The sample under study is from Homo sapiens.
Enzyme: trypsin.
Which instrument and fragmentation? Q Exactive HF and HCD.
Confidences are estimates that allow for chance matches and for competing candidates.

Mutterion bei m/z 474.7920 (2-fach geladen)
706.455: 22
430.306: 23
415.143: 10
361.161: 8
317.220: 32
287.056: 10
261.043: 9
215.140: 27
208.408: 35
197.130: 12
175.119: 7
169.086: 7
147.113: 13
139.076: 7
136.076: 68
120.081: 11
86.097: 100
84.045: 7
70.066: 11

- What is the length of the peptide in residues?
  Residue count: 8.

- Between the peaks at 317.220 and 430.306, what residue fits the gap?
  A residue mass of 113.084, that of leucine or isoleucine (L/I), matches the observed gap of 113.086.

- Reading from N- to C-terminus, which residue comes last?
  Residue: lysine (K).

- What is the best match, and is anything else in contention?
  ELYLLGIK (confidence 98%)

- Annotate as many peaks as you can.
  84.045: E-H2O immonium
86.097: L/I immonium
136.076: Y immonium
147.113: y1
215.140: a2
317.220: y3
430.306: y4
706.455: y6

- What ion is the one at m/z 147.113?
  m/z 147.113, ion y1, the last residue (K), charge 1+.

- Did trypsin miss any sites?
  None present.